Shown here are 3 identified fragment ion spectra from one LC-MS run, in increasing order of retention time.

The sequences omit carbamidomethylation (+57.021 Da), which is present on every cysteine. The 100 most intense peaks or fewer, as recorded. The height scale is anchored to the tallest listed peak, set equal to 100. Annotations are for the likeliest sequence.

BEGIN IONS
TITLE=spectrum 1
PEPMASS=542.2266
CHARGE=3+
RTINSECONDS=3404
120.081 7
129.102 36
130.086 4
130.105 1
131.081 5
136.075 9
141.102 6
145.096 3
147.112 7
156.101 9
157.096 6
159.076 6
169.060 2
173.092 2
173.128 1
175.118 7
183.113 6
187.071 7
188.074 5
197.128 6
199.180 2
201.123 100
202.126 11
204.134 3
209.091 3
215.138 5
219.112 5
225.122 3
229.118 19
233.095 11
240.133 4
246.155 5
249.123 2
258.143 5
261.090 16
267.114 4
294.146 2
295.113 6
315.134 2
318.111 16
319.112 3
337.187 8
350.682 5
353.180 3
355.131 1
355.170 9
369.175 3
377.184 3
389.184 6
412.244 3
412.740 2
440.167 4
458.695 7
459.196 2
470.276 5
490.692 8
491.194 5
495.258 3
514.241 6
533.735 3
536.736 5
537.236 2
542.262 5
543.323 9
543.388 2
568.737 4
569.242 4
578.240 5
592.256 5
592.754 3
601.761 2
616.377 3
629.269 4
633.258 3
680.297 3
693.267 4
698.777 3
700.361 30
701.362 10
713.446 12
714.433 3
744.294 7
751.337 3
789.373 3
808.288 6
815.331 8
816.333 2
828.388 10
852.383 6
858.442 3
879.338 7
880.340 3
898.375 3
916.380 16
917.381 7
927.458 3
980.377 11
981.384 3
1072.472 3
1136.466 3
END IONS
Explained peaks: y1 +K at 147.11, y2 +M(+15.99) at 294.15, y4 +HM(+15.99) at 578.24, y5 +D at 693.27, y6 +D at 808.29, y7 +A at 879.34, y7²⁺ at 440.17, y8 +T at 980.38, y8²⁺ at 490.69, y10 +GV at 1136.47, y10²⁺ at 568.74, y11²⁺ +E at 633.26, y12²⁺ +M at 698.78, b2 +DI at 229.12, y1-H2O at 129.10, y1-NH3 at 130.09, y3-CH4SO at 377.18, y4-CH4SO at 514.24, y5-CH4SO at 629.27, y6-CH4SO at 744.29, y7-CH4SO at 815.33, y8-CH4SO at 916.38, y8-CH4SO²⁺ at 458.70, y10-CH4SO at 1072.47, y10-CH4SO²⁺ at 536.74, a2 at 201.12, int GVT-H2O at 240.13, int GVT at 258.14, int MEG at 318.11, y1-H2O iso1 at 130.11, a2 iso1 at 202.13, int MEG iso1 at 319.11, y8-CH4SO²⁺ iso1 at 459.20, y8²⁺ iso1 at 491.19, y10-CH4SO²⁺ iso1 at 537.24, y10²⁺ iso1 at 569.24, y7-CH4SO iso1 at 816.33, y7 iso1 at 880.34, y8-CH4SO iso1 at 917.38, y8 iso1 at 981.38
Possible peptides:
  DIMEGVTADDHM(+15.99)M(+15.99)K (99%)
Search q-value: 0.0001; Order not shown by the fragments: D1-I2, G5-V6, H11-M12

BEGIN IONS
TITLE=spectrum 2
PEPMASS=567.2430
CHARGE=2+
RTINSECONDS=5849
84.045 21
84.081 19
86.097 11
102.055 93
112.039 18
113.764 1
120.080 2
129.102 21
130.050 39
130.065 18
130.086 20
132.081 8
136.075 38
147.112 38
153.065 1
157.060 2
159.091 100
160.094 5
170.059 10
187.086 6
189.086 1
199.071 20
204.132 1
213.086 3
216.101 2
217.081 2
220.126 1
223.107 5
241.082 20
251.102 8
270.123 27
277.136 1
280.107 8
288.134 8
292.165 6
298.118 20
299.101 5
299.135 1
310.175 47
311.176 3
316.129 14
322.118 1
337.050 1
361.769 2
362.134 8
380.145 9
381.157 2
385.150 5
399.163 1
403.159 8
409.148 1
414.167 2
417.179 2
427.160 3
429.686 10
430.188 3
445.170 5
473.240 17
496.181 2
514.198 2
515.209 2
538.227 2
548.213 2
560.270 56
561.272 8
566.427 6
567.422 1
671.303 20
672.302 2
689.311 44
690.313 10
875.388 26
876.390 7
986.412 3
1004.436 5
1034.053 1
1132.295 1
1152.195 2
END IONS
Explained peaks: y1 +K at 147.11, y2 +Y at 310.18, y3 +Y at 473.24, y4 +S at 560.27, y5 +E at 689.31, y6 +W at 875.39, y7 +E at 1004.44, b1 +(+42.01)-S at 130.05, b3 +EW at 445.17, y1-H2O at 129.10, y1-NH3 at 130.09, y2-H2O at 292.17, y5-H2O at 671.30, y6-NH3²⁺ at 429.69, b2-H2O at 241.08, b3-H2O at 427.16, a1 at 102.06, a3 at 417.18, int ES-CO at 189.09, int ES-H2O at 199.07, int ES at 217.08, int SY-CO at 223.11, int SY at 251.10, int EW-CO at 288.13, int EW-H2O at 298.12, int EW at 316.13, int ESY-H2O at 362.13, int ESY at 380.15, int WES-H2O at 385.15, int WES at 403.16, int SYY at 414.17, imm. E-H2O at 84.05, imm. K-NH3 at 84.08, imm. Y at 136.08, imm. W at 159.09, imm. W iso1 at 160.09, y2 iso1 at 311.18, y6-NH3²⁺ iso1 at 430.19, y4 iso1 at 561.27, y5-H2O iso1 at 672.30, y5 iso1 at 690.31, y6 iso1 at 876.39
Possible peptides:
  (+42.01)-SEWESYYK (99%)
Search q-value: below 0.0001; Source protein: X-ray repair cross-complementing protein 6 (Xrcc6, P23475); Order not shown by the fragments: none

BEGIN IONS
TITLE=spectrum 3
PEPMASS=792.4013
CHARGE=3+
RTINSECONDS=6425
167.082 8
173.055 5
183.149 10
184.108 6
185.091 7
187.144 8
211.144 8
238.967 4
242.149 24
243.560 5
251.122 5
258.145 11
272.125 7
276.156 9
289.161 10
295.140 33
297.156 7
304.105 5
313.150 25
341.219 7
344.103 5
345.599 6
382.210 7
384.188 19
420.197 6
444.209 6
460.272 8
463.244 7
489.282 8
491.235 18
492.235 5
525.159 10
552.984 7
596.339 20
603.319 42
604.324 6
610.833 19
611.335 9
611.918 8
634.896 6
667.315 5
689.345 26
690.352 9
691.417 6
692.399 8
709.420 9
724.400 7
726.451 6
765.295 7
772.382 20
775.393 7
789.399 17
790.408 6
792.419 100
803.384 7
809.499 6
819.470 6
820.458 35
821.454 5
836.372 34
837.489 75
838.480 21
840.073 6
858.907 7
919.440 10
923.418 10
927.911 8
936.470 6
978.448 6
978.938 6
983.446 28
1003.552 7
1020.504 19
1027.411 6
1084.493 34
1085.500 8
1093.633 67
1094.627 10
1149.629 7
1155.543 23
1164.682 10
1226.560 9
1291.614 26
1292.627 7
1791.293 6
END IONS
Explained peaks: y2 +EK at 276.16, y4 +AI at 460.27, y6 +ND at 689.35, y7 +M(+15.99) at 836.37, y8 +F at 983.45, y9 +T at 1084.49, y10 +A at 1155.54, y11 +A at 1226.56, b2 +LP at 211.14, b6 at 596.34, b7 +I at 709.42, b8 +Q at 837.49, b11 +PSQ at 1149.63, y2-H2O at 258.15, y7-CH4SO at 772.38, y9-CH4SO at 1020.50, b7-H2O at 691.42, b7-NH3 at 692.40, b8-H2O at 819.47, b8-NH3 at 820.46, b10-H2O at 1003.55, a2 at 183.15, int QPS-H2O at 295.14, int QPS at 313.15, int PIGN at 382.21, int PSQA at 384.19, y6 iso1 at 690.35, b8-NH3 iso1 at 821.45, y9 iso1 at 1085.50
Possible peptides:
  LPIGNTIQPSQAATFM(+15.99)NDAIEK (99%)
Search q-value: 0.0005; Source protein: U4/U6 small nuclear ribonucleoprotein Prp3 (Prpf3, Q922U1); Order not shown by the fragments: L1-P2, I3-T6, P9-Q11, N17-D18, A19-I20, E21-K22

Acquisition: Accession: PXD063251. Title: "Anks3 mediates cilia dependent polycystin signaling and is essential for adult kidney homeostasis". The sample was obtained from Mus musculus. Recorded for this sample: strain: Pkd1 flox/flox; Pax8rtTA; TetOCre; material: primary kidney cell culture; extract: anti-Anks3 immunoprecipitate, 75 kDa gel band. Digestion of the proteins employed trypsin. Instrument = Q Exactive Plus.